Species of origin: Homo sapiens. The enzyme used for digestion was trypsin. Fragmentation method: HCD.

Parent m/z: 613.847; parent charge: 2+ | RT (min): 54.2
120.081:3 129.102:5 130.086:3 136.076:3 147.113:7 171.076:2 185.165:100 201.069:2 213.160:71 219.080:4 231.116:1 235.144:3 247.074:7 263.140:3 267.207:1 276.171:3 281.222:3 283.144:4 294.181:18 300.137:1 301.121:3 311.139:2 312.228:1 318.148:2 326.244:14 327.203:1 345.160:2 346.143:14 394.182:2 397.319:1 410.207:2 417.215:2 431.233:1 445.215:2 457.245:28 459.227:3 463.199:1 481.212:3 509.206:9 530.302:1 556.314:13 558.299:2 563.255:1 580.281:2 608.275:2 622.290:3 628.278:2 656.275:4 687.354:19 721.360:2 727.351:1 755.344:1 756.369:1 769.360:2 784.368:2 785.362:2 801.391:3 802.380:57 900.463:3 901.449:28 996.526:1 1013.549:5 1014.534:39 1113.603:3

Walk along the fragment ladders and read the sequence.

For precursor m/z 613.847 and charge 2+: neutral mass 1225.679 Da.

y series, read from the C-terminus, beginning at water plus a proton (19.018):
y1 147.113: +128.095 = K
y2 294.181: +147.068 = F
y3 457.245: +163.064 = Y
y4 556.314: +99.069 = V
y5 687.354: +131.040 = M
y6 802.380: +115.026 = a mass that would fit D
y7 901.449: +99.069 = V
y8 1014.534: +113.085 = L/I
y9 1113.603: +99.069 = V
What is left from the last y ion to MH+: 113.08 = L/I

Starting from a proton (1.007), the b series reads from the N-terminus:
b2 213.160: +212.153 = a gap (could be L/I + V, in either order)
b3 326.244: +113.084 = L/I

Putting the steps together: LVLV{115.026}MVYFK. This is not a full sequence. Read L as L or I.

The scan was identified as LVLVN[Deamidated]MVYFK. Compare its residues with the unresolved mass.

The gap of 115.026 is N[Deamidated], calculated 115.027.
Total: 1225.678 Da calculated, 1225.679 Da from the precursor.

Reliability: firm
Peak identities:
y1 147.113
y2 294.181
y3 457.245
y4 556.314
y5 687.354
y6 802.380
y7 901.449
y8 1014.534
y9 1113.603
b2 213.160
b3 326.244
y1-18 129.102
y1-17 130.086
y2-18 276.171
a2 185.165
internal-N[Deamidated]M-28 219.080
internal-MV 231.116
internal-VY-28 235.144
internal-N[Deamidated]M 247.074
internal-VY 263.140
internal-YF-28 283.144
internal-YF 311.139
internal-VLV 312.228
internal-VN[Deamidated]M 346.143
internal-MVY 394.182
internal-VYF 410.207
internal-VN[Deamidated]MV 445.215
internal-LVN[Deamidated]M 459.227
internal-N[Deamidated]MVY 509.206
imm(F) 120.081
imm(Y) 136.076